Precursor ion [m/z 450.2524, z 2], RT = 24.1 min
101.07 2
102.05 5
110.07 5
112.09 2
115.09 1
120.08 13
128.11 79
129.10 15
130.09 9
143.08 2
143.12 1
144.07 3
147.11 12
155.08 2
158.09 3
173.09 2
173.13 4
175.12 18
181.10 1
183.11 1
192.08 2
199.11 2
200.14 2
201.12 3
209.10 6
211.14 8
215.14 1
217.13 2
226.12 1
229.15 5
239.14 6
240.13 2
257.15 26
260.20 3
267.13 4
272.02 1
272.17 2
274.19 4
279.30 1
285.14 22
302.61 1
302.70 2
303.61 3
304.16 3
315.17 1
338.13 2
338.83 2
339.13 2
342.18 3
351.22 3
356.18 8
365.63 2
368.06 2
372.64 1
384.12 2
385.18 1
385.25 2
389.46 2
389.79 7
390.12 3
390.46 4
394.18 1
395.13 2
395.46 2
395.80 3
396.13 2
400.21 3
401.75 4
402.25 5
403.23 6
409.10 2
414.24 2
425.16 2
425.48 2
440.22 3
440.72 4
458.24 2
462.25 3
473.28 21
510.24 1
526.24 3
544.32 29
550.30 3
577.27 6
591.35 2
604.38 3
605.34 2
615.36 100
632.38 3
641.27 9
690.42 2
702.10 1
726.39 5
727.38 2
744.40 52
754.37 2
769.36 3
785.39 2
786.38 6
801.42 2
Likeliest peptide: [+42.0106]-LEAAAQVR
ID confidence: 0.99
Molecular formula: C38H66N12O13; Calculated mass: 898.4872 Da; Precursor error: +3.3 ppm; Share of listed intensity explained: 61%; Precursor neutral mass: 898.490 Da; Order taken from the database: none
Peaks accounted for: 615.36 -> y6; 128.11 -> a1; 744.40 -> y7; 544.32 -> y5; 257.15 -> a2; 285.14 -> b2; 473.28 -> y4; 175.12 -> y1; 356.18 -> b3; 102.05 -> immonium E; 726.39 -> y7-18; 402.25 -> y3; 267.13 -> b2-18; 274.19 -> y2; 158.09 -> y1-17; 342.18 -> int(AAAQ); 101.07 -> immonium Q; 112.09 -> immonium R-17; 727.38 -> y7-17; 143.08 -> int(AA); 115.09 -> int(AA-28)

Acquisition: Species of origin: Homo sapiens. Peptides were generated by digestion with trypsin. Fragmentation mode: HCD.